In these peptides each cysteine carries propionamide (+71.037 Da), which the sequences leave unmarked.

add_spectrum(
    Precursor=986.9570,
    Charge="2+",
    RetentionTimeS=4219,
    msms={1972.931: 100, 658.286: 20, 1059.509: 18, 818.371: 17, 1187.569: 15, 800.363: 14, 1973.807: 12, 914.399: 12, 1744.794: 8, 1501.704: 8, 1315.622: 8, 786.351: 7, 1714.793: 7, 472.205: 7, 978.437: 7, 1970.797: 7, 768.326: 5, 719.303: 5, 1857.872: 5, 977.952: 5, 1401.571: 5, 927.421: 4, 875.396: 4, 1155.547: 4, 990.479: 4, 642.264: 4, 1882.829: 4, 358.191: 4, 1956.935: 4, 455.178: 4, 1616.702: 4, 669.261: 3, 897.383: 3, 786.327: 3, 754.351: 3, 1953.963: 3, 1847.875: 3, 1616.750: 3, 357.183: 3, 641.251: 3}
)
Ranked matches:
1. ELNDM(+15.99)QAQLVEECAHR, probability 90%
Modified residues: oxidation on M5
Elemental formula: C79H129N25O30S2
What each peak is:
m/z 914.399: y7
m/z 1155.547: y9
m/z 1501.704: y12
m/z 1616.702: y13
m/z 357.183: b3
m/z 472.205: b4
m/z 897.383: y7-NH3
m/z 800.363: y13-NH3^2+
m/z 455.178: b4-NH3
m/z 977.952: prec-H2O^2+
m/z 978.437: prec-NH3^2+

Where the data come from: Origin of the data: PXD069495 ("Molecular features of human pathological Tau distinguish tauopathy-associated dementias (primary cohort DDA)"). Source species: Homo sapiens. Sample conditions: material: cerebral cortex; clinical group: chronic traumatic encephalopathy; extract: sarkosyl-insoluble fraction. Digested with trypsin. Instrument | timsTOF Pro.